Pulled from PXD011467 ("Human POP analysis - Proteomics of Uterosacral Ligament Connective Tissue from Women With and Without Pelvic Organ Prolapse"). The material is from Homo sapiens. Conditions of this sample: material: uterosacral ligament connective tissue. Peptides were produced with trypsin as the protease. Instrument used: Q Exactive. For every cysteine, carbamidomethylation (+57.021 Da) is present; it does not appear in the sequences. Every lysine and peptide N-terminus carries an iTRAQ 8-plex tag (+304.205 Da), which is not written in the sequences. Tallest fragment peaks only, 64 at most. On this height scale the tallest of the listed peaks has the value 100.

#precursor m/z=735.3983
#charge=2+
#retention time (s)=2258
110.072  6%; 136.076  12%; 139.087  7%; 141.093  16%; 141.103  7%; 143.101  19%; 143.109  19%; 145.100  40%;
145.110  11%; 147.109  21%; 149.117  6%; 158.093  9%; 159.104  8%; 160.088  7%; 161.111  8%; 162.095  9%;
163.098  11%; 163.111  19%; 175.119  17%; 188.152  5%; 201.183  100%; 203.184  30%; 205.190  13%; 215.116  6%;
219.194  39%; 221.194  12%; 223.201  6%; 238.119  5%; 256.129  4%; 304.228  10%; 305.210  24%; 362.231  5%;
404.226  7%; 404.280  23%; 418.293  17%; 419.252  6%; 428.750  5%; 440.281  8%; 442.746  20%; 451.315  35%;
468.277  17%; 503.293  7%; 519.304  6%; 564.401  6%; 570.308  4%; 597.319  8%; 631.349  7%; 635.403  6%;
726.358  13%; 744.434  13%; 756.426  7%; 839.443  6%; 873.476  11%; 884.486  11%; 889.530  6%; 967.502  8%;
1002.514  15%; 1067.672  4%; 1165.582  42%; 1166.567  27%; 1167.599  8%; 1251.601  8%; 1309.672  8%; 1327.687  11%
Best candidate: YEELQVTAGR [99%]
Modified residues: only the fixed ones; Elemental formula: C57[13C]7H104N17[15N]O21; Matched intensity: 21%; Cleavages seen: 7 of 9; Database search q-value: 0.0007
Fragment ions:
| m/z | ion |
|---|---|
| 305.21 | intact tag |
| 175.12 | y1+ |
| 468.28 | b1+ |
| 1002.51 | y9+ |
| 726.36 | b3+ |
| 744.43 | y7+ |
| 136.08 | Imm-Y |
| 873.48 | y8+ |
| 158.09 | y1-NH3+ |
| 967.50 | b5+ |
| 440.28 | a1+ |
| 597.32 | b2+ |
| 404.23 | y4+ |
| 503.29 | y5+ |
| 631.35 | y6+ |
| 215.12 | y2-NH3+ |
| 839.44 | b4+ |